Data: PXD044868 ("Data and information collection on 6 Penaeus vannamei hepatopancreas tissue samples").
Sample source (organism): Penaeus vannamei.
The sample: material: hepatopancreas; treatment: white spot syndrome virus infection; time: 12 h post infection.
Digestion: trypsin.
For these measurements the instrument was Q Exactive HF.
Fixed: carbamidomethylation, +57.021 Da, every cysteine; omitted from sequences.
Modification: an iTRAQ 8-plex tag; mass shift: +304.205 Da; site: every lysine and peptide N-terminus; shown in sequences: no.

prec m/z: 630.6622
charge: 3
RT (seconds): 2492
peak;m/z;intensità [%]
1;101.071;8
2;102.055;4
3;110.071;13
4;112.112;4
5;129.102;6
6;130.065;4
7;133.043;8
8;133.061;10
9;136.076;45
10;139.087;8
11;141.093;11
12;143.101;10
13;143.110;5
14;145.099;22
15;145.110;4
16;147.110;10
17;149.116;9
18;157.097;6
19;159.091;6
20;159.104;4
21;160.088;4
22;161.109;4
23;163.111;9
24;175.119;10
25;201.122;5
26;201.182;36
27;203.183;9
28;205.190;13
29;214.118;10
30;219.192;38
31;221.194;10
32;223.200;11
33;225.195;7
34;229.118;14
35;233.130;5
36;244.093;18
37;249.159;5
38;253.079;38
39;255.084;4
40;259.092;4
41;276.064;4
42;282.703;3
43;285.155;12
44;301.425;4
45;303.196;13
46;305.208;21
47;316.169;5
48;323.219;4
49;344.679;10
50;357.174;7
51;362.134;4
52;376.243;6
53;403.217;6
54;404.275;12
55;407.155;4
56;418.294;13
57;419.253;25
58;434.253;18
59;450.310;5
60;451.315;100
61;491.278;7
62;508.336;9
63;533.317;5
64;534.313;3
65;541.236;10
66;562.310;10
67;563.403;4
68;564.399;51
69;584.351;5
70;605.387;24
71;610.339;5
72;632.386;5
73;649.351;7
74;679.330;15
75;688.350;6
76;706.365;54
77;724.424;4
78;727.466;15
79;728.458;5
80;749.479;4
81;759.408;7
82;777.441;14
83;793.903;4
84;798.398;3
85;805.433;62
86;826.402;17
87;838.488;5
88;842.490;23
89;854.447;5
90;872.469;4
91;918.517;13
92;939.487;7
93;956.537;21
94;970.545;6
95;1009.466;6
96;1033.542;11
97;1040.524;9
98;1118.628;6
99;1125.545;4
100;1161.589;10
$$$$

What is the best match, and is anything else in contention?
VCDFIADCPGK (very high)

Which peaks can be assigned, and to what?
y1 = 451.315, y3 = 605.387, tag ion = 305.208, b4 = 826.402, b3 = 679.330, y3++ = 303.196, b1 = 404.275, y2 = 508.336, imm. C(cam) = 133.043, b5 = 939.487, b7 = 1125.545
Probable second peptide in the scan: EGASGVIDQYIK, charge 3, m/z 630.02; its peaks: b3 = 562.310, y2 = 564.399, b5 = 706.365, b6 = 805.433, b7 = 918.517, y5 = 970.545, b8 = 1033.542, b9 = 1161.589